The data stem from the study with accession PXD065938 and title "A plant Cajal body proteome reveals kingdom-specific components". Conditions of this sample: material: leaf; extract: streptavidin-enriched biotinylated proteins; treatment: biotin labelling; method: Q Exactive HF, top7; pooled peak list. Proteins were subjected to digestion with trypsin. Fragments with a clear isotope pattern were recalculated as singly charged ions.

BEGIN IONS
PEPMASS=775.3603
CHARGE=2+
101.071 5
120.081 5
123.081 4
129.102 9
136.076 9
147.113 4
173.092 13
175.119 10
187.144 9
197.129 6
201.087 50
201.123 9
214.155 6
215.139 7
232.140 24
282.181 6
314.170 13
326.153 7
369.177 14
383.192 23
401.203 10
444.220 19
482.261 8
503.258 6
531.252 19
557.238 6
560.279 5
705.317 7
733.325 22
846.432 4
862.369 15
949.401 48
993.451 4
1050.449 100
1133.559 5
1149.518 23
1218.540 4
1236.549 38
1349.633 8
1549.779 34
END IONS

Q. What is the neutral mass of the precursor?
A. 1548.706 Da, where the mass equals 2 times (m/z − 1.00728).

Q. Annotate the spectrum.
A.
- 173.09: a2
- 175.12: y1
- 201.09: b2
- 201.12: int LS
- 232.14: y2
- 314.17: b3
- 383.19: b4-H2O
- 401.20: b4
- 444.22: y4
- 482.26: b5-H2O
- 531.25: y5
- 733.33: y6
- 862.37: y7
- 949.40: y8
- 1050.45: y9
- 1149.52: y10
- 1218.54: y11-H2O
- 1236.55: y11
- 1349.63: y12

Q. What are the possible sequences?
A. AELSVTSEW[+15.9949]SPDGR (good, 90%)